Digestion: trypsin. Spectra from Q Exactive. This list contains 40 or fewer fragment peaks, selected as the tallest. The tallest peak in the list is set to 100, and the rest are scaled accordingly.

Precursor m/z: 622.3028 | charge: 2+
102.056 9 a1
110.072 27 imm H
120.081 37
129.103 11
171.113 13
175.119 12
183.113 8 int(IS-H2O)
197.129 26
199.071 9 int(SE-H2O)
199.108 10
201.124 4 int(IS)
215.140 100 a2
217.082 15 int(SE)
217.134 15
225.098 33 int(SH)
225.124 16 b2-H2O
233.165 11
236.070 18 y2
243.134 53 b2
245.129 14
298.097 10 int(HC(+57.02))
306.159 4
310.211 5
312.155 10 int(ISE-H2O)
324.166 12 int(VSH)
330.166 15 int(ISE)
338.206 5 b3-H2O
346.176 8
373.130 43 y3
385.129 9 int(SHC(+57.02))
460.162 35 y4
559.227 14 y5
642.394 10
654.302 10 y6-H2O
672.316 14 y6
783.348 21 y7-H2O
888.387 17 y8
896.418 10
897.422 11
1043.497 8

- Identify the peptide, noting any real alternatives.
  ELISEIVSHC(+57.02)G
Estimated confidence: 99%

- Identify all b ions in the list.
  b2.

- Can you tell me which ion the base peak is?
  At m/z 215.140: a2, corresponding to the first 2 residues (EL), charge 1+, minus CO.